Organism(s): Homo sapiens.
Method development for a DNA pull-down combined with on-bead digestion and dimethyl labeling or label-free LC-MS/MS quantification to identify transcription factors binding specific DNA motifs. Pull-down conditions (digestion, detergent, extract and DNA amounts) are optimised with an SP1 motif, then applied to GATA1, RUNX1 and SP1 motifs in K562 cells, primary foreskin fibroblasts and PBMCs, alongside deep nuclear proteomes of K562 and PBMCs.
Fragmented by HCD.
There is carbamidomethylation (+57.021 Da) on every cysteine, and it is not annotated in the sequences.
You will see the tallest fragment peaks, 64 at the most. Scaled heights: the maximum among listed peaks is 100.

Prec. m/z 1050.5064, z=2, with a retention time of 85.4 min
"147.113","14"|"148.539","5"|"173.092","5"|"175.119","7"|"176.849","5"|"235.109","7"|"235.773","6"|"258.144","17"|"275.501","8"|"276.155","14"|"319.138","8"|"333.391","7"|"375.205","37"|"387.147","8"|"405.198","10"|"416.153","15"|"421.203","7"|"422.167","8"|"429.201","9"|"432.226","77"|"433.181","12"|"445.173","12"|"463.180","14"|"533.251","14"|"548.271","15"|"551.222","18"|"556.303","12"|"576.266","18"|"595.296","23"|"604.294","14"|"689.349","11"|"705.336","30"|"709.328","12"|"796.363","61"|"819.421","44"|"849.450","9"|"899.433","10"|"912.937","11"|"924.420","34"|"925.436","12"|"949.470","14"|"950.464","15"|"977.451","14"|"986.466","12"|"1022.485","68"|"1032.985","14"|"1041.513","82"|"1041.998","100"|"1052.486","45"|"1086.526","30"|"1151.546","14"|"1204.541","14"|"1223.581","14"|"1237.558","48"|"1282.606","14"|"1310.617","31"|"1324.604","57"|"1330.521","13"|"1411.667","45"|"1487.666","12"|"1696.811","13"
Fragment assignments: 147.113 = y1, 276.155 = y2, 405.198 = y3, 533.251 = y4, 604.294 = y5, 705.336 = y6, 949.470 = y8, 1086.526 = y9, 1223.581 = y10, 1310.617 = y11, 1411.667 = y12, 819.421 = y14++, 950.464 = y16++, 463.180 = b4, 576.266 = b5, 689.349 = b6, 1151.546 = b10, 912.937 = b16++, 977.451 = b17++, 258.144 = y2-H2O, 445.173 = b4-H2O, 173.092 = a2, 548.271 = a5, 1041.513 = precursor-H2O++, 1041.998 = precursor-NH3++
Interpretation: EAFDLLTSHHMLTAQEEK, secure, 99%
PTMs: none; Elemental formula: C91H142N24O31S; Precursor error: -0.5 ppm; Backbone bonds with an ion: 14 of 17; From protein: Cell division cycle protein 16 homolog (CDC16, Q13042); Order not shown by the fragments: E1-A2, F3-D4, M11-L12